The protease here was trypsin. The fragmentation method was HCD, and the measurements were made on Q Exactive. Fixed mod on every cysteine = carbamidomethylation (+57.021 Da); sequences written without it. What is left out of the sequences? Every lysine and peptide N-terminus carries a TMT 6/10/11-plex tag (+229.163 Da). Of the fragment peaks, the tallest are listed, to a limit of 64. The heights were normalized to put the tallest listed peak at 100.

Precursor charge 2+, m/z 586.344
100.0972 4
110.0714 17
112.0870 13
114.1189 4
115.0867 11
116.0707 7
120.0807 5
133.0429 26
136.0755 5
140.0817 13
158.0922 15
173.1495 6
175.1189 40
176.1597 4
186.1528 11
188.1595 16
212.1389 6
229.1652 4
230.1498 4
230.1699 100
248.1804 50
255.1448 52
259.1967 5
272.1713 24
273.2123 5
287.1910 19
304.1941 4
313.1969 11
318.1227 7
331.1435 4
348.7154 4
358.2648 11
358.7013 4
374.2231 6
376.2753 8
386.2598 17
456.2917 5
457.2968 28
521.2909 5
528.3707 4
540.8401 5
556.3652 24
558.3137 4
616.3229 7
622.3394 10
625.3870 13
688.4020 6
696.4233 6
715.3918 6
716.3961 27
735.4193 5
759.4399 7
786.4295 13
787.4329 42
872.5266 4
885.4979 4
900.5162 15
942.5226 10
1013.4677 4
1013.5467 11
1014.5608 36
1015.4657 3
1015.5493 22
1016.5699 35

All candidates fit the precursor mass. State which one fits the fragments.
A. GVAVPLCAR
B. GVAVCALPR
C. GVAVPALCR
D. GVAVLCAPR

Which one? B, GVAVCALPR. Match counts for b and y ions: 9 for A, 14 for B, 9 for C and 11 for D.

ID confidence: 0.99
Ion assignments: Imm-R-NH3 = 112.0870, Imm-C(cam) = 133.0429, y1-NH3 = 158.0922, y1 = 175.1189, cleaved tag = 230.1699, y2-NH3 = 255.1448, a1 = 259.1967, y2 = 272.1713, b1 = 287.1910, internal AVC = 331.1435, a2 = 358.2648, b2 = 386.2598, y4 = 456.2917, b3 = 457.2968, a4 = 528.3707, b4 = 556.3652, y5 = 616.3229, a5 = 688.4020, y6 = 715.3918, b5 = 716.3961, a6 = 759.4399, y7 = 786.4295, b6 = 787.4329, a7 = 872.5266, y8 = 885.4979, b7 = 900.5162